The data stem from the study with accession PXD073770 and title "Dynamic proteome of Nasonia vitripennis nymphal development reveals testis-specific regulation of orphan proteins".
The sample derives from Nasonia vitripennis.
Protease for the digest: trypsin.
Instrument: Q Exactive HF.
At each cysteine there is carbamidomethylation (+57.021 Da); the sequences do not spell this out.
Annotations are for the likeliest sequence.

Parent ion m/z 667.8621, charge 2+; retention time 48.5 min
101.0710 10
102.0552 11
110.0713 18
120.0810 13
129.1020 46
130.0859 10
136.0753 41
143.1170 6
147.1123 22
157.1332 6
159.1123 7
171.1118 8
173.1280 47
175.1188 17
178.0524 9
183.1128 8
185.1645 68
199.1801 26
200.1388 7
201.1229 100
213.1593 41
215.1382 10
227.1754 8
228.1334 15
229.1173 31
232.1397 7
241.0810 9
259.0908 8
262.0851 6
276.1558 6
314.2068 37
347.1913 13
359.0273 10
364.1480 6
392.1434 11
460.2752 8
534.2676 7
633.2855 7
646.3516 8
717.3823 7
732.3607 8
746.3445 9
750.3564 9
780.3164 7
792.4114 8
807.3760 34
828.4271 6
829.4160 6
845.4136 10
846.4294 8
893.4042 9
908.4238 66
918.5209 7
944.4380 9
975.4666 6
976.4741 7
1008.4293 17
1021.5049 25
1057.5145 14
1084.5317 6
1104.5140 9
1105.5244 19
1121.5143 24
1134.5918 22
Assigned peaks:
- 175.1188: y1 +R
- 232.1397: y2 +G
- 750.3564: y7
- 807.3760: y8 +G
- 908.4238: y9 +T
- 1021.5049: y10 +I
- 1134.5918: y11 +L
- 201.1229: b2 +TV
- 314.2068: b3 +L
- 846.4294: b8
- 183.1128: b2-H2O
- 828.4271: b8-H2O
- 173.1280: a2
- 228.1334: GIG internal
Peptide call: TVLITGCTSGIGR (confidence 90%)
Molecular formula: C55H99N17O19S
Precursor mass error: +5.4 ppm
Share of listed intensity explained: 37%
Cleavages seen: 8 of 12
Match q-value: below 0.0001
Organism: Nasonia vitripennis
Further peaks fit a co-eluting peptide: VILDLM[+15.9949]NNEEK (2+, m/z 667.34): y1 147.1123, b2 213.1593, y2 276.1558, y5 633.2855, y6 780.3164, y7 893.4042, y8 1008.4293, y9 1121.5143